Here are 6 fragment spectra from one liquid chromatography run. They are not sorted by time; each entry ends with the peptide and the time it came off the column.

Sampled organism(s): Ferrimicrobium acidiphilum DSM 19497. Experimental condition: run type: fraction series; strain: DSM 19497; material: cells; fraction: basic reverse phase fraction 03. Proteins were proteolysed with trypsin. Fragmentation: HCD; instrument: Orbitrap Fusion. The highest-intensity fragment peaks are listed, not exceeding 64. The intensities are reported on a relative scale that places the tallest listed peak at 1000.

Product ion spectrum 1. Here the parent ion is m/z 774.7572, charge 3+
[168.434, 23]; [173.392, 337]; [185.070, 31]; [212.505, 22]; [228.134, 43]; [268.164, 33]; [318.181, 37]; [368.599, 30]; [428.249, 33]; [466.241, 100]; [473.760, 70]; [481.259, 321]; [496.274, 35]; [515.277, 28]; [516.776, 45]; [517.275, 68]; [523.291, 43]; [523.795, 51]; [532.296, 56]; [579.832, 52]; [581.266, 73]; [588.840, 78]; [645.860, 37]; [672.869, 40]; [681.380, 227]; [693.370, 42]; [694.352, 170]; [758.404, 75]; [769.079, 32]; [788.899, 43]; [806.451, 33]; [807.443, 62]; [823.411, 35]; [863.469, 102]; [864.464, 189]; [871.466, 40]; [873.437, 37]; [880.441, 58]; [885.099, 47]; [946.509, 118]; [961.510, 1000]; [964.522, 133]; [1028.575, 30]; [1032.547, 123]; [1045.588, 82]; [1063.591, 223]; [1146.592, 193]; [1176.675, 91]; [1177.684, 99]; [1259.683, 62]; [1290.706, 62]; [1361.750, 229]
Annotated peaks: 961.510 (y9); 481.259 (y9++); 1361.750 (b14); 681.380 (b14++); 1063.591 (b11); 1146.592 (y11); 864.464 (y8); 694.352 (y6); 964.522 (b10); 1032.547 (y10); 946.509 (b10-H2O); 863.469 (b9); 466.241 (y4); 1177.684 (b12 iso1); 1176.675 (b12); 1045.588 (b11-H2O); 588.840 (b12++); 581.266 (y5); 473.760 (b10-H2O++); 807.443 (y7); 1290.706 (b13); 1259.683 (y12); 532.296 (b11++); 579.832 (b12-H2O++); 523.795 (b11-H2O++ iso1); 516.776 (y10++); 228.134 (internal-LN); 523.291 (b11-H2O++); 693.370 (b7); 672.869 (b14-NH3++); 645.860 (b13++); 496.274 (internal-PGLID); 268.164 (internal-PGL); 806.451 (b17-NH3++); 428.249 (internal-TVLN); 769.079 (p-NH3+++)
Peptide call: SGLALNHGITVLNAPGLIDAGYR
Match probability: 99%
Could also be: none in contention
Eluted at 40.8 min

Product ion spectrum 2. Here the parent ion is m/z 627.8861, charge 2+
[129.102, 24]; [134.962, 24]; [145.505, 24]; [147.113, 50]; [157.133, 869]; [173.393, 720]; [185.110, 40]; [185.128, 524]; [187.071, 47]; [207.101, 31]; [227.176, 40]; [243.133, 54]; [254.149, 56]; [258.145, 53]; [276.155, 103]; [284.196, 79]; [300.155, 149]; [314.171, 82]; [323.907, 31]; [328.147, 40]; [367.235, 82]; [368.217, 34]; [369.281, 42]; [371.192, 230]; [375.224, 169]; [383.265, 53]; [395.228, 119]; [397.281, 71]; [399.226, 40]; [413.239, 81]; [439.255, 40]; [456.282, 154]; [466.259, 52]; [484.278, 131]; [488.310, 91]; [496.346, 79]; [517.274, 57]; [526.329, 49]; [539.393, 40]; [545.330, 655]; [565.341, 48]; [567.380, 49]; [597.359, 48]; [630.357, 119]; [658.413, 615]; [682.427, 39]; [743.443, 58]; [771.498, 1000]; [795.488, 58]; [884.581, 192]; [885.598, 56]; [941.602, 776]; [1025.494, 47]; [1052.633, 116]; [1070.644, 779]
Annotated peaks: 771.498 (y7); 157.133 (a2); 1070.644 (y10); 941.602 (y9); 545.330 (y5); 658.413 (y6); 185.128 (b2); 371.192 (b4); 884.581 (y8); 375.224 (y3); 456.282 (a5); 300.155 (internal-LEG); 484.278 (b5); 1052.633 (y10-H2O); 276.155 (y2); 488.310 (y4); 314.171 (b3); 413.239 (internal-LEGI); 284.196 (internal-GIL); 397.281 (internal-GILL); 243.133 (internal-LE); 383.265 (internal-LGLV); 258.145 (y2-H2O); 147.113 (y1); 597.359 (b6); 187.071 (internal-EG); 227.176 (internal-IL); 399.226 (internal-GLVE); 129.102 (y1-H2O)
Peptide call: ALEGILLGLVEK
Match probability: 99%
Could also be: none in contention
Eluted at 46.3 min

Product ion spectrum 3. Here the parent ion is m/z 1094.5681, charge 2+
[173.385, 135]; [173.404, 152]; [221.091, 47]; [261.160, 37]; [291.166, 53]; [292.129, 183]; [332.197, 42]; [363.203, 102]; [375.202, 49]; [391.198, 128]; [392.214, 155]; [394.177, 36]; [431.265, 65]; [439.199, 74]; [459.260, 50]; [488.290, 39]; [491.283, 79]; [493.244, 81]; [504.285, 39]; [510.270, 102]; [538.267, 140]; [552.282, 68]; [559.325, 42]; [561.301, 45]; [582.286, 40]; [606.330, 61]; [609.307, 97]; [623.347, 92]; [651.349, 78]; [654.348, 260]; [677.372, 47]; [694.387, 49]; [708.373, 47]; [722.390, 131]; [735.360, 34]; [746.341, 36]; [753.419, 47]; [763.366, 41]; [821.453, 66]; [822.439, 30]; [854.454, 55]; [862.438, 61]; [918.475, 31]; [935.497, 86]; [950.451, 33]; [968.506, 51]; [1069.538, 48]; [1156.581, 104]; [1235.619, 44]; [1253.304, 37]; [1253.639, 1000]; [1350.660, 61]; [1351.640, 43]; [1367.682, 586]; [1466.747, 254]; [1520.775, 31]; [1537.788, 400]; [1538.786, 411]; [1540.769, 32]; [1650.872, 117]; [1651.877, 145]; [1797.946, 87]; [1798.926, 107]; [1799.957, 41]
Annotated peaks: 1253.639 (y12); 1367.682 (y13); 1538.786 (y15 iso1); 1537.788 (y15); 654.348 (y6); 1466.747 (y14); 292.129 (b3); 392.214 (y4); 1651.877 (y16 iso1); 538.267 (b5); 722.390 (b7); 391.198 (b4); 1650.872 (y16); 1156.581 (y11); 510.270 (a5); 363.203 (a4); 1797.946 (y17); 935.497 (b9); 491.283 (y5); 651.349 (b6); 821.453 (b8); 431.265 (internal-AVFI); 1350.660 (y13-NH3); 854.454 (y8); 291.166 (y3); 968.506 (y9); 375.202 (internal-GAVF); 221.091 (b2); 753.419 (y7); 1235.619 (y12-H2O); 332.197 (internal-FIA); 261.160 (internal-FI); 918.475 (b9-NH3); 1520.775 (y15-NH3)
Peptide call: YGAVFIAVNPSTNTVYVTSGK
Match probability: 99%
Could also be: none in contention
Eluted at 39.6 min

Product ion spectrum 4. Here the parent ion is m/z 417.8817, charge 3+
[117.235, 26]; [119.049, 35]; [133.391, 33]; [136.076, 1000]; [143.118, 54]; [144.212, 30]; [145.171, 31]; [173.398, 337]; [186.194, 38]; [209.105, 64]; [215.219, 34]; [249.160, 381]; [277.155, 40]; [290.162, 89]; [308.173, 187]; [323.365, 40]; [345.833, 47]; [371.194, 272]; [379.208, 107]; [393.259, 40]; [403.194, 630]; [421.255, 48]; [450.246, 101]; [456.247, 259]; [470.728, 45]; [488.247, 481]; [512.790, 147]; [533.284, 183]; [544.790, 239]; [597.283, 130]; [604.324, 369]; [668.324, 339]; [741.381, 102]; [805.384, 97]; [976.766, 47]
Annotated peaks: 136.076 (imm(Y)); 403.194 (y7++); 488.247 (y9++); 249.160 (a2); 604.324 (y6-CH4SO); 668.324 (y6); 371.194 (y7-CH4SO++); 456.247 (y9-CH4SO++); 544.790 (y10++); 308.173 (internal-GIH); 533.284 (y5-CH4SO); 512.790 (y10-CH4SO++); 597.283 (y5); 379.208 (y3); 741.381 (y7-CH4SO); 450.246 (y4); 805.384 (y7); 209.105 (internal-HA); 421.255 (internal-LGIH); 277.155 (b2)
Peptide call: YLGIHAM(ox)AFGR
Match probability: 99%
Could also be: none in contention
Eluted at 30.6 min

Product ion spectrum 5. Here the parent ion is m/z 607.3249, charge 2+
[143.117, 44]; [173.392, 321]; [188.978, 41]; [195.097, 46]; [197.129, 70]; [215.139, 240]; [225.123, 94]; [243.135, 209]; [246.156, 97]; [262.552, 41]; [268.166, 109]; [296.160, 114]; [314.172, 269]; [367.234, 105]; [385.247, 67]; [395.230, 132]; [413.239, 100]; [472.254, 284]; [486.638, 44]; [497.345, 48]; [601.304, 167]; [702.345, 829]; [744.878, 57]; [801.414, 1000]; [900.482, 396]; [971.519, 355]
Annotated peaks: 801.414 (y7); 702.345 (y6); 900.482 (y8); 971.519 (y9); 472.254 (y4); 314.172 (b3); 215.139 (a2); 243.135 (b2); 395.230 (b4-H2O); 296.160 (b3-H2O); 413.239 (b4); 246.156 (y2); 225.123 (b2-H2O); 385.247 (a4)
Peptide call: ELAVVTEPEAR
Match probability: 99%
Could also be: none in contention
Eluted at 27.9 min

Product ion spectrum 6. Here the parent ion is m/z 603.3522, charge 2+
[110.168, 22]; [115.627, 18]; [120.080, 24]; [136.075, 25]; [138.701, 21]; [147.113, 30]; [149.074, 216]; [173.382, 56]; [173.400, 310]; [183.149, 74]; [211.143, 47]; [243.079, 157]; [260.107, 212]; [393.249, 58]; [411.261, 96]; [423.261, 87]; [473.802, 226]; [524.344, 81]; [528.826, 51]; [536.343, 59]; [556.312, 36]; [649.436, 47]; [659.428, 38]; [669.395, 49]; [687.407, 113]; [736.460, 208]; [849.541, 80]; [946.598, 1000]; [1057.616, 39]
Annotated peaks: 946.598 (y8); 473.802 (y8++); 260.107 (b2); 736.460 (y6); 243.079 (b2-NH3); 687.407 (internal-PLSIIY); 411.261 (internal-PLSI); 423.261 (y3); 524.344 (internal-PLSII); 849.541 (y7); 183.149 (internal-PL-CO); 536.343 (y4); 528.826 (y9-H2O++); 211.143 (internal-PL); 649.436 (y5); 147.113 (y1); 136.075 (imm(Y))
Peptide call: MQPLSIIYLK
Match probability: 99%
Could also be: none in contention
Eluted at 41.1 min